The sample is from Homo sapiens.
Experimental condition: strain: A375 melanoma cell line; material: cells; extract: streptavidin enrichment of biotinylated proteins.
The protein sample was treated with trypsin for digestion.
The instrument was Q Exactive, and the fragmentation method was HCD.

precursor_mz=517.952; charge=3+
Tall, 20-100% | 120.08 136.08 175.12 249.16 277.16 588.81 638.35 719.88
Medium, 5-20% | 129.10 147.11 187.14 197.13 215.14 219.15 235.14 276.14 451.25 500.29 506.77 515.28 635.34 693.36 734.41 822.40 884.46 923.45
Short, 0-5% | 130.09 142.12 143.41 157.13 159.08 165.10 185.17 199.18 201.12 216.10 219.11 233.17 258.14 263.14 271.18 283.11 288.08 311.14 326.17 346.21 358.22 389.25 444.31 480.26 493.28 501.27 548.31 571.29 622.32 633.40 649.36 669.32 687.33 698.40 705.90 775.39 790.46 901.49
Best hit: IYVFQGEAAEIRR, 0.90
Mods: none; Molecular formula: C70H110N20O20; Calculated mass: 1550.8205 Da; Backbone bonds with an ion: 8 of 12; Protein's organism: Homo sapiens; Order taken from the database: G6-E7, A8-E10, I11-R12
Assignments: 120.08 = immonium F, 136.08 = immonium Y, 175.12 = y1, 235.14 = int. YV-CO, 249.16 = a2, 263.14 = int. YV, 276.14 = int. FQ, 277.16 = b2, 358.22 = y6++, 444.31 = y3, 451.25 = y8++, 506.77 = y9-NH3++, 515.28 = y9++, 588.81 = y10++, 638.35 = y11++, 698.40 = y6-NH3, 719.88 = y12++, 884.46 = y8-NH3, 901.49 = y8